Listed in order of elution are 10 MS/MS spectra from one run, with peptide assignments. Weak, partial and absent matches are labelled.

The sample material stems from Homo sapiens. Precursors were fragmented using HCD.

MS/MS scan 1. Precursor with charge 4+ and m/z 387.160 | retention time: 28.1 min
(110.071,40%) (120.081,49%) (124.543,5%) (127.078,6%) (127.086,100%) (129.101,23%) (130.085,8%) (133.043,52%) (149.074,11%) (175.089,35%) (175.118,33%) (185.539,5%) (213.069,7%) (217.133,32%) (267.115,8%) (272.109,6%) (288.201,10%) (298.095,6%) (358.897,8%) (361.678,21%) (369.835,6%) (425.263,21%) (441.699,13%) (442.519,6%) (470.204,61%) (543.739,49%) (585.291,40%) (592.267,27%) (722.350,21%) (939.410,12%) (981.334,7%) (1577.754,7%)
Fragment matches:
| m/z | ion |
|---|---|
| 175.12 | y_1 +R |
| 288.20 | y_2 +L |
| 425.26 | y_3 +H |
| 585.29 | y_4 +C[+57.0215] |
| 722.35 | y_5 +H |
| 361.68 | y_5++ |
| 441.70 | y_6++ +C[+57.0215] |
| 939.41 | y_7 +G |
| 470.20 | y_7++ |
| 543.74 | y_8++ +F |
| 592.27 | y_9++ +P |
| 175.09 | a_2 |
| 298.10 | C[+57.0215]H internal |
| 110.07 | imm H |
| 120.08 | imm F |
| 133.04 | imm C(cam) |
Matches: {"AMC[+57.0215]PFGC[+57.0215]HC[+57.0215]HLR": "90%"}
Formula: C63H96N22O16S4 | Monoisotopic mass: 1544.6257 Da

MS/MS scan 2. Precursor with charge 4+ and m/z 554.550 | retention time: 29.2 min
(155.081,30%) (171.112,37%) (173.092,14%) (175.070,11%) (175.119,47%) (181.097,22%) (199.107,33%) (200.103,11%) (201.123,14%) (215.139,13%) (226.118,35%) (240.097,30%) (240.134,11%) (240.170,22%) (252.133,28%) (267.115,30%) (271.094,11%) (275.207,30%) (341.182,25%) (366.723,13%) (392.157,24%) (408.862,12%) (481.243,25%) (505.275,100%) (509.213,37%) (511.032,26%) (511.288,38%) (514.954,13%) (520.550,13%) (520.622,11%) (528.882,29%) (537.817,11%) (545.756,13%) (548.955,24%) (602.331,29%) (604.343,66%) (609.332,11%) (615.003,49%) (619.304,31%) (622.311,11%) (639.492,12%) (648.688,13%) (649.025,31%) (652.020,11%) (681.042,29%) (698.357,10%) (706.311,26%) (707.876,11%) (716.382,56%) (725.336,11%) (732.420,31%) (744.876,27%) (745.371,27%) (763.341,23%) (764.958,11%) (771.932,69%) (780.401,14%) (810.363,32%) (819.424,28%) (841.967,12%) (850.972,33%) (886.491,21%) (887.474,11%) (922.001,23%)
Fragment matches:
| m/z | ion |
|---|---|
| 175.12 | y_1 +R |
| 505.28 | y_5 |
| 604.34 | y_6 +V |
| 366.72 | y_7++ +K |
| 537.82 | y_11++ |
| 602.33 | y_12++ +E |
| 771.93 | y_15++ +PNK |
| 514.95 | y_15+++ |
| 850.97 | y_17++ +GT |
| 886.49 | y_18++ +A |
| 922.00 | y_19++ +A |
| 615.00 | y_19+++ |
| 648.69 | y_20+++ +T |
| 681.04 | y_21+++ +P |
| 511.03 | y_21++++ |
| 175.07 | b_2 +SS |
| 652.02 | b_21+++ |
| 841.97 | y_17-H2O++ |
| 200.10 | AAG internal |
| 341.18 | PTAA internal |
Matches: {"SSPTAAGTPNKETAGLKVGVSSR": "99%"}
Formula: C92H159N29O34 | Monoisotopic mass: 2214.1604 Da

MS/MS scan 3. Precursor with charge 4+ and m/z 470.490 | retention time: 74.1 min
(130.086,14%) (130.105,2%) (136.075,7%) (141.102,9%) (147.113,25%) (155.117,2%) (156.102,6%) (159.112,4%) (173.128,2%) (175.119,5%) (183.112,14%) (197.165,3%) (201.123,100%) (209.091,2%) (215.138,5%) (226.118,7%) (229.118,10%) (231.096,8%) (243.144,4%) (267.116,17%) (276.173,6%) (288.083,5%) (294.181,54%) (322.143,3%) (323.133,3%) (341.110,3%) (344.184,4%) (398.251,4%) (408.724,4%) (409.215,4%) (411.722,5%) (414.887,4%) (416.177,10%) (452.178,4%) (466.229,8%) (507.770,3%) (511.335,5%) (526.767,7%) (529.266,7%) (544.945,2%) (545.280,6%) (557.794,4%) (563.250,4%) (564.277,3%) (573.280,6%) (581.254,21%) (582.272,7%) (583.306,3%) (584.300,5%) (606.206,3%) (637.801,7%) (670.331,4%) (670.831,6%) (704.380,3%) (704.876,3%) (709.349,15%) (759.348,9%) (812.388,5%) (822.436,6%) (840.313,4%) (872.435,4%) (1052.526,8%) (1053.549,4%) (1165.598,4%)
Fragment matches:
| m/z | ion |
|---|---|
| 147.11 | y_1 +K |
| 294.18 | y_2 +F |
| 466.23 | y_4 +GD |
| 581.25 | y_5 +D |
| 709.35 | y_6 +K |
| 822.44 | y_7 +I |
| 411.72 | y_7++ |
| 1052.53 | y_9 +TE |
| 526.77 | y_9++ |
| 1165.60 | y_10 +I |
| 583.31 | y_10++ |
| 704.38 | y_12++ +NK |
| 229.12 | b_2 +DL |
| 529.27 | b_9++ |
| 130.09 | y_1-NH3 |
| 276.17 | y_2-H2O |
| 563.25 | y_5-H2O |
| 201.12 | a_2 |
| 215.14 | IT internal |
| 231.10 | TE internal |
| 243.14 | NK internal |
| 288.08 | DGD internal |
| 344.18 | ITE internal |
| 416.18 | KDGD internal |
| 704.88 | y_12++ isotope |
Matches: {"DLQN[+0.9840]NKITEIKDGDFK": "45%", "DLQNN[+0.9840]KITEIKDGDFK": "25%", "DLQ[+0.9840]NNKITEIKDGDFK": "25%"}

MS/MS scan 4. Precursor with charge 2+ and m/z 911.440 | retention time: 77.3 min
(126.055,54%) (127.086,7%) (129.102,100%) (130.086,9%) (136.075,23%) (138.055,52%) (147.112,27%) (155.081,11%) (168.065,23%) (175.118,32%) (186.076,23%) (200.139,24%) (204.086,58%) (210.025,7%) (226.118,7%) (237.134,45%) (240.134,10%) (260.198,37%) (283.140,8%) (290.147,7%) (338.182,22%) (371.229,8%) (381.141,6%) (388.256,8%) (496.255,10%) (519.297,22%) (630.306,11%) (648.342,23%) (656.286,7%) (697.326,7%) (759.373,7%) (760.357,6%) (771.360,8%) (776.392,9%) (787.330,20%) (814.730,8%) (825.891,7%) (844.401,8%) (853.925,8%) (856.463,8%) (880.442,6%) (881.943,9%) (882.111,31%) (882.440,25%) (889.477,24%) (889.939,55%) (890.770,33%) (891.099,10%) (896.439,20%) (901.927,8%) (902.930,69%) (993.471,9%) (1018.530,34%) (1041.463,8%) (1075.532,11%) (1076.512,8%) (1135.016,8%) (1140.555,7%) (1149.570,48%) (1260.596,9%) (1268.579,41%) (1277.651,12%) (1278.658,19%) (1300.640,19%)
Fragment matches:
| m/z | ion |
|---|---|
| 147.11 | y_1 +K |
| 260.20 | y_2 +L |
| 388.26 | y_3 +Q |
| 519.30 | y_4 +M |
| 648.34 | y_5 +E |
| 776.39 | y_6 +Q |
| 889.48 | y_7 +L |
| 1018.53 | y_8 +E |
| 1149.57 | y_9 +M |
| 1277.65 | y_10 +K |
| 825.89 | y_13++ +DEE |
| 129.10 | y_1-H2O |
| 130.09 | y_1-NH3 |
| 371.23 | y_3-NH3 |
| 759.37 | y_6-NH3 |
| 656.29 | b_5-NH3 |
| 787.33 | b_6-NH3 |
| 902.93 | precursor-NH3++ |
Matches: {"[+43.0058]-KDEEKMELQEMQLK": "50%", "[+43.0058]-KDEEKMEIQEMQLK": "50%"}

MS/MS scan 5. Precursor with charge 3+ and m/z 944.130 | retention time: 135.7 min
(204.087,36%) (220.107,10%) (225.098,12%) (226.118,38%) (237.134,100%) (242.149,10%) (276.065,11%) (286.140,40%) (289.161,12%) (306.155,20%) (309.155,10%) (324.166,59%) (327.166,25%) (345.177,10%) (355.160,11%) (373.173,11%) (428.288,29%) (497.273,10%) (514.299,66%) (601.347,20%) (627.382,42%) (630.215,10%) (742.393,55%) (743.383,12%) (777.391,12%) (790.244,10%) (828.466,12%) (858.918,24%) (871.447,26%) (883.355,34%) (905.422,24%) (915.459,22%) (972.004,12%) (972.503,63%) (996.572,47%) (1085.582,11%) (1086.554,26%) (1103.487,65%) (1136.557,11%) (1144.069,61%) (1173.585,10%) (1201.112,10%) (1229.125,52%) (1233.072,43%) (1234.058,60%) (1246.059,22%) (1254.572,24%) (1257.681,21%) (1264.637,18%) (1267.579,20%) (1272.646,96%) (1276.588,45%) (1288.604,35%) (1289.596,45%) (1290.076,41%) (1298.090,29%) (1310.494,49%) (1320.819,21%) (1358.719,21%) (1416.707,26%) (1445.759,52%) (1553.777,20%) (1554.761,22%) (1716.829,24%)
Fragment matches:
| m/z | ion |
|---|---|
| 601.35 | y_5 |
| 828.47 | y_7 +NL |
| 1173.59 | y_10 +ESE |
| 1288.60 | y_11 +D |
| 1416.71 | y_12 +K |
| 1553.78 | y_13 +H |
| 777.39 | y_13++ |
| 1716.83 | y_14 +Y |
| 858.92 | y_14++ |
| 915.46 | y_15++ +I |
| 972.00 | y_16++ +I |
| 1086.55 | y_18++ +TQ |
| 1144.07 | y_19++ +D |
| 1229.13 | y_21++ +GI |
| 1272.65 | y_22++ +S |
| 286.14 | b_3 +DAV |
| 373.17 | b_4 +S |
| 355.16 | b_4-H2O |
| 345.18 | a_4 |
| 972.50 | y_16++ isotope |
| 1289.60 | y_11 isotope |
Matches: {"DAVSGIDTQIIYHKDESENLLNQAR selected as M+1": "90%"}
Formula: C120H193N35O44 | Monoisotopic mass: 2828.3941 Da

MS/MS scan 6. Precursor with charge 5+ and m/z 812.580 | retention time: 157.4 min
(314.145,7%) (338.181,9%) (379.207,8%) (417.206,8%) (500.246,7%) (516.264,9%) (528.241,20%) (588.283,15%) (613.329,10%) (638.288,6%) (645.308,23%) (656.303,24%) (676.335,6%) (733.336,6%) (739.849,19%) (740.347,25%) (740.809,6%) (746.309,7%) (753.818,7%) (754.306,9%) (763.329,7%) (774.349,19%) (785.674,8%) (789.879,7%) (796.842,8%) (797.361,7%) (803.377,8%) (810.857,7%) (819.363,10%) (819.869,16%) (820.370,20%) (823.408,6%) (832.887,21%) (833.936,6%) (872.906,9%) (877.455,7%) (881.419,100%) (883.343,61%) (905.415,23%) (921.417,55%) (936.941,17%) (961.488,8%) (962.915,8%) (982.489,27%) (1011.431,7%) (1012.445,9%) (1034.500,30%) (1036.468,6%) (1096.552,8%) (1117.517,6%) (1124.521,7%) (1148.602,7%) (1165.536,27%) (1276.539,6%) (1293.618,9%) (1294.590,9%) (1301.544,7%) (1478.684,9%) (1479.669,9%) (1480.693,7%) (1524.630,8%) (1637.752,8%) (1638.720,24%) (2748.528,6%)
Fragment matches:
| m/z | ion |
|---|---|
| 379.21 | y_3 +GFR |
| 516.26 | y_4 +H |
| 645.31 | y_5 +E |
| 774.35 | y_6 +E |
| 921.42 | y_7 +F |
| 1034.50 | y_8 +I |
| 1165.54 | y_9 +M |
| 1293.62 | y_10 +Q |
| 1478.68 | y_12 +GQ |
| 739.85 | y_12++ |
| 832.89 | y_14++ +SV |
| 881.42 | y_15++ +P |
| 872.91 | y_15-NH3++ |
| 936.94 | y_16-NH3++ |
| 314.15 | GQQ internal |
| 338.18 | VTH internal |
| 528.24 | PGTSGQ internal |
| 740.35 | y_12++ isotope |
Matches: {"[+42.0106]-FVTHPGYDTGNGIQLPGTSGQQPSVGQQMIFEEHGFR": "90%"}
Formula: C179H264N50O57S | Monoisotopic mass: 4057.9017 Da

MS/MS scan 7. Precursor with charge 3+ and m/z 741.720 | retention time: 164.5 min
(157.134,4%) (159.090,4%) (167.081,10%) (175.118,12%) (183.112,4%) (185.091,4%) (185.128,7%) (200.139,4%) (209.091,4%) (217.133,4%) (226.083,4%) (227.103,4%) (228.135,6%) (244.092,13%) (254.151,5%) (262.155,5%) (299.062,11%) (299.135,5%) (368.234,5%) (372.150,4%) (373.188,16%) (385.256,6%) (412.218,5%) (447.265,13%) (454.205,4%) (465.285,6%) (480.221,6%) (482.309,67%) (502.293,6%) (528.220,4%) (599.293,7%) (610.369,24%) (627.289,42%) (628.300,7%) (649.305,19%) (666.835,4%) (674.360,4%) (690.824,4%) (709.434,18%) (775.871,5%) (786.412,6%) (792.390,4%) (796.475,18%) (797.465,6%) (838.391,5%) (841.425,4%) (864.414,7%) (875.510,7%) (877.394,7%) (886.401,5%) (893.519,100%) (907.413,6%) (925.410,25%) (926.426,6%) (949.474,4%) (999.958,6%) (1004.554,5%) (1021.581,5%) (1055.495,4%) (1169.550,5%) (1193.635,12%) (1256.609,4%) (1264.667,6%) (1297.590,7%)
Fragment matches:
| m/z | ion |
|---|---|
| 175.12 | y_1 +R |
| 385.26 | y_3 +PL |
| 482.31 | y_4 +P |
| 610.37 | y_5 +Q |
| 709.43 | y_6 +V |
| 796.48 | y_7 +S |
| 893.52 | y_8 +P |
| 447.27 | y_8++ |
| 1021.58 | y_9 +Q |
| 1193.64 | y_11 +GD |
| 1264.67 | y_12 +A |
| 299.14 | b_3 +NSP |
| 368.23 | y_3-NH3 |
| 465.29 | y_4-NH3 |
| 875.51 | y_8-H2O |
| 1004.55 | y_9-NH3 |
| 502.29 | y_9-H2O++ |
| 157.13 | AL-CO internal |
| 167.08 | SP-H2O internal |
| 185.09 | SP internal |
| 185.13 | AL internal |
| 200.14 | VQ-CO internal |
| 228.14 | VQ internal |
| 244.09 | DQ internal |
| 372.15 | AGDQ internal |
| 412.22 | QPSV internal |
Matches: {"NSPFQ[+0.9840]VTALAGDQPSVQPPLR": "55%", "NSPFQVTALAGDQPSVQPPLR selected as M+1": "30%", "N[+0.9840]SPFQVTALAGDQPSVQPPLR": "15%"}

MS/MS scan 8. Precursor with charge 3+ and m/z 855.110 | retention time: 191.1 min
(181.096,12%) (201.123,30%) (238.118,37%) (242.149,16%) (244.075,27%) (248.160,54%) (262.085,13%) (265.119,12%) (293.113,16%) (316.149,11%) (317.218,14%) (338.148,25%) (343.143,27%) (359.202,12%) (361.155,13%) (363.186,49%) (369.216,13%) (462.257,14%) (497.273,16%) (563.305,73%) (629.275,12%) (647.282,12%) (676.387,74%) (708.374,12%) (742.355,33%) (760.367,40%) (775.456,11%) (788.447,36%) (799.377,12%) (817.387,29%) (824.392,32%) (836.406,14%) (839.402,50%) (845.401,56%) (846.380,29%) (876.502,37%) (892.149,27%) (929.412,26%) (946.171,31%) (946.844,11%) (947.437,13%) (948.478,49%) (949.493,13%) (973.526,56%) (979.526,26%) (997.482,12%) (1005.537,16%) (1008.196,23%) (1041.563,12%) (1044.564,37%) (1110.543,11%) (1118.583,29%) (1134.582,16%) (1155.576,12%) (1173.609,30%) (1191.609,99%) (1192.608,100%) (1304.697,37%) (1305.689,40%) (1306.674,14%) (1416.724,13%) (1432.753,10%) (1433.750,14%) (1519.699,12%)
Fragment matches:
| m/z | ion |
|---|---|
| 248.16 | y_2 +TK |
| 363.19 | y_3 +D |
| 462.26 | y_4 +V |
| 563.31 | y_5 +T |
| 676.39 | y_6 +I |
| 775.46 | y_7 +V |
| 876.50 | y_8 +T |
| 1005.54 | y_9 +E |
| 1134.58 | y_10 +E |
| 1191.61 | y_11 +G |
| 1304.70 | y_12 +I |
| 1432.75 | y_13 +Q |
| 1173.61 | y_11-H2O |
| 242.15 | LGA internal |
| 316.15 | TVD internal |
| 369.22 | IGPT internal |
| 1192.61 | y_11 isotope |
| 1305.69 | y_12 isotope |
| 1433.75 | y_13 isotope |
Matches: {"[+43.0058]-GGHGLGAGIGPTIQIGEETVITVDTK": "90%"}
Formula: C110H183N31O39 | Monoisotopic mass: 2562.3289 Da

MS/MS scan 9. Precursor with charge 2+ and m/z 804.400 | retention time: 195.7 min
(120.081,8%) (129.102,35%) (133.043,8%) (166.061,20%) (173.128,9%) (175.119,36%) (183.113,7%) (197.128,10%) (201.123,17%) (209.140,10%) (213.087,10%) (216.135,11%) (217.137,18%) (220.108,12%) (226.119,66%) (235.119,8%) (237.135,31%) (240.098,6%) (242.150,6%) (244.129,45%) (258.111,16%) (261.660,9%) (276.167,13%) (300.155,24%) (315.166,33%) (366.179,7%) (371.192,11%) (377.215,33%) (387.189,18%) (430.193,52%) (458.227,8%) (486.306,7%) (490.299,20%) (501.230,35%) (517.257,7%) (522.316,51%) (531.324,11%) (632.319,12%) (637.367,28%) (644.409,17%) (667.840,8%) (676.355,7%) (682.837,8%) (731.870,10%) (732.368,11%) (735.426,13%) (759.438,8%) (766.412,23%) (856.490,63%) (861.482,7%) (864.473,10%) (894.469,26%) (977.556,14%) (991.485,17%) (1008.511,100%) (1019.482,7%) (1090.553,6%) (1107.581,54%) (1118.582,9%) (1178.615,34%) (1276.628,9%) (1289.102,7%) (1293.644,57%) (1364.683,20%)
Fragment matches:
| m/z | ion |
|---|---|
| 175.12 | y_1 +R |
| 276.17 | y_2 +T |
| 377.22 | y_3 +T |
| 490.30 | y_4 +L |
| 637.37 | y_5 +F |
| 766.41 | y_6 +E |
| 894.47 | y_7 +Q |
| 1008.51 | y_8 +N |
| 1107.58 | y_9 +V |
| 1178.62 | y_10 +A |
| 1293.64 | y_11 +D |
| 1364.68 | y_12 +A |
| 244.13 | b_2 +[+43.0058]-SL |
| 315.17 | b_3 +A |
| 430.19 | b_4 +D |
| 501.23 | b_5 +A |
| 991.49 | y_8-NH3 |
| 1090.55 | y_9-NH3 |
| 1276.63 | y_11-NH3 |
| 226.12 | b_2-H2O |
| 216.14 | a_2 |
| 240.10 | QE-H2O internal |
| 258.11 | QE internal |
| 300.16 | LAD internal |
| 371.19 | LADA internal |
| 120.08 | imm F |
Matches: {"[+43.0058]-SLADAVNQEFLTTR": "90%"}
Formula: C68H110N20O25 | Monoisotopic mass: 1606.7951 Da

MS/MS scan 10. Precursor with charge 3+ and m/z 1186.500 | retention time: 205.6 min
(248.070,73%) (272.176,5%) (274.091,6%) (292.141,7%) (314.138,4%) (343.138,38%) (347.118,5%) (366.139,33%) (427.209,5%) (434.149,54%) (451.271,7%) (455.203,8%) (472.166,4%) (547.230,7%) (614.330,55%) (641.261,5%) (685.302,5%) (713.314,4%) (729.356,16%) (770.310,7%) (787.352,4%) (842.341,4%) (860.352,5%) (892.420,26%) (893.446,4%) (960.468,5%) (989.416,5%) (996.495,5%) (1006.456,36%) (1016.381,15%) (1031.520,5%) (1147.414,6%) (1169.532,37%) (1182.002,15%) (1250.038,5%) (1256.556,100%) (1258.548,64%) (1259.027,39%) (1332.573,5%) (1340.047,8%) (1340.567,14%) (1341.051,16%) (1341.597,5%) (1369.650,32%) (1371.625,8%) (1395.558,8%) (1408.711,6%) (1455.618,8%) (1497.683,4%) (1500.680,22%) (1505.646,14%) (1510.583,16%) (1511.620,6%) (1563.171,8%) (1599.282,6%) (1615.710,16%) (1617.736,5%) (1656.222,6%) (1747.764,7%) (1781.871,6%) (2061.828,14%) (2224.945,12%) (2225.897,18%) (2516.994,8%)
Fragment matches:
| m/z | ion |
|---|---|
| 451.27 | y_3 +YIR |
| 614.33 | y_4 +Y |
| 729.36 | y_5 +D |
| 892.42 | y_6 +Y |
| 1006.46 | y_7 +N |
| 1169.53 | y_8 +Y |
| 1256.56 | y_9 +S |
| 1369.65 | y_10 +I |
| 1500.68 | y_11 +M |
| 1615.71 | y_12 +D |
| 2061.83 | y_16 |
| 2224.95 | y_17 +Y |
| 1258.55 | y_20++ +PGH |
| 1340.05 | y_21++ +Y |
| 1505.65 | y_24++ +TTE |
| 248.07 | b_2 +SC[+57.0215] |
| 434.15 | b_3 +W |
| 547.23 | b_4 +L |
| 1332.57 | b_11 |
| 1250.04 | y_20-NH3++ |
| 1395.56 | y_22-H2O++ |
| 860.35 | b_7-H2O |
| 292.14 | PGH internal |
| 347.12 | C[+57.0215]W internal |
| 455.20 | YPGH internal |
Matches: {"SC[+57.0215]WLTTEYPGHYGEEMDMISYNYDYYIR selected as M+1": "90%"}
Formula: C160H218N36O51S3 | Monoisotopic mass: 3555.4734 Da